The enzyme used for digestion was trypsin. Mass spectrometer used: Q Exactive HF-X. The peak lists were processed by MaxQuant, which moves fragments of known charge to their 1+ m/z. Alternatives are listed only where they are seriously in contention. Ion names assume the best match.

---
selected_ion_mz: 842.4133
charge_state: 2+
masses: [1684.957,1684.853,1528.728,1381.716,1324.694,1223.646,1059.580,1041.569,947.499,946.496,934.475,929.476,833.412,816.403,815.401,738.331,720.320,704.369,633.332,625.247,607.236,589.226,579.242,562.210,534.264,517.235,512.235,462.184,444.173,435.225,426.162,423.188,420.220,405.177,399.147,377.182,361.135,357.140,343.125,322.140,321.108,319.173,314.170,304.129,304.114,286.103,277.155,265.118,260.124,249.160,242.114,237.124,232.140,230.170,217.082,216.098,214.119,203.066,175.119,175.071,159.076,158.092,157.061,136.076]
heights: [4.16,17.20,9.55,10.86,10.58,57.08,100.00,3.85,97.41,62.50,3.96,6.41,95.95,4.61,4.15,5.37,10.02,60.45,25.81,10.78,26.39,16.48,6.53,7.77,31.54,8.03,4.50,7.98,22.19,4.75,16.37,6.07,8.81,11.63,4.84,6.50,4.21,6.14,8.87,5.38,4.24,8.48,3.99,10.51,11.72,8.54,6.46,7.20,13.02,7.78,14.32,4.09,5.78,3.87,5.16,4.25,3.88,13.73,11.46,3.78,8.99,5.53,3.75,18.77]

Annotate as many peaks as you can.
mz,ion
175.119,y(1) +R
232.140,y(2) +G
319.173,y(3) +S
420.220,y(4) +T
534.264,y(5) +N
633.332,y(6) +V
704.369,y(7) +A
833.412,y(8) +E
946.496,y(9) +I
1059.580,y(10) +I
203.066,b(2) +SD
304.114,b(3) +T
361.135,b(4) +G
462.184,b(5) +T
625.247,b(6) +Y
738.331,b(7) +I
158.092,y(1)-NH3
517.235,y(5)-NH3
815.401,y(8)-H2O
929.476,y(9)-NH3
1041.569,y(10)-H2O
286.103,b(3)-H2O
343.125,b(4)-H2O
444.173,b(5)-H2O
607.236,b(6)-H2O
720.320,b(7)-H2O
175.071,a(2)
159.076,int. TG
214.119,int. VN
216.098,int. NT
217.082,int. DT
237.124,int. TY-CO
242.114,int. TGT-H2O
249.160,int. YI-CO
260.124,int. TGT
265.118,int. TY
277.155,int. YI
304.129,int. GTY-H2O
314.170,int. IEA
322.140,int. GTY
423.188,int. TGTY
435.225,int. GTYI
136.076,imm(Y)

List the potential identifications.
SDTGTYIIEAVNTSGR
Reliability: 99%
Other candidates: none found

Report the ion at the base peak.
Ion: y(10). m/z: 1059.580. Corresponds to the last 10 residues (IIEAVNTSGR), charge 1+.

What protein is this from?
Titin (TTN, A0A9F5I8Y1), residues 13048 to 13063.

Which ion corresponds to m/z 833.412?
The peak at m/z 833.412 is the ion y(8), which here means the last 8 residues (EAVNTSGR), charge 1+.

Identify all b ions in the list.
b2, b3, b4, b5, b6 and b7.